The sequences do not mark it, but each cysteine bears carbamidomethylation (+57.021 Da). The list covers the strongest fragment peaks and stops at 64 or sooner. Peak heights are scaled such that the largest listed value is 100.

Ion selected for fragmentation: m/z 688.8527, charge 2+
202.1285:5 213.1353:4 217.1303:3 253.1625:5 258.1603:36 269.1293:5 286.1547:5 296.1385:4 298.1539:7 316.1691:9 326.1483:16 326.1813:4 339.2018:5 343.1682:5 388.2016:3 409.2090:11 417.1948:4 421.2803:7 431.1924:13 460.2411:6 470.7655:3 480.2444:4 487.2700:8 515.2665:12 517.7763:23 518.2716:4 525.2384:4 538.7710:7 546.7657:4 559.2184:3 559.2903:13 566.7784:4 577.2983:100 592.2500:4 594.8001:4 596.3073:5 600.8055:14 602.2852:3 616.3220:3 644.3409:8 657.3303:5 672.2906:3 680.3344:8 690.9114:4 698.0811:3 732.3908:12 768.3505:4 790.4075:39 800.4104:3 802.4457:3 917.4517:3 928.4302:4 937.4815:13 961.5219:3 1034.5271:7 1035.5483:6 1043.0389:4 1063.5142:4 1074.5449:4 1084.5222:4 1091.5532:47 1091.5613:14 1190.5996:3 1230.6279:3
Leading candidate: WVGPFGGVPAFDK
Estimated confidence: almost certain, 99%
Formula: C68H93N15O16
Calculated monoisotopic mass: 1375.6925 Da
Mass error: -1.2 ppm
Intensity explained: 55%
Cleavages seen: 7 of 12
Organism: Caulobacter vibrioides
Precursor neutral mass: 1375.691 Da
Residues whose order the peaks leave open: W1-V2, G6-V8, F11-K13
Fragment assignments:
577.30,y5
1091.55,y11
790.41,y8
258.16,a2
517.78,y10 2+
431.19,internal-PAFD
559.29,y5-H2O
937.48,y9
409.21,y3
680.33,precursor-NH3 2+
1034.53,y10
460.24,y9-H2O 2+
286.15,b2
480.24,y4
800.41,b8

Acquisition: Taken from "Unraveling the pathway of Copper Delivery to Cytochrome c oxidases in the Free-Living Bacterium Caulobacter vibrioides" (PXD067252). The biological source of the sample is Caulobacter vibrioides NA1000. Proteolysis was carried out with trypsin. Spectra were acquired on timsTOF Pro.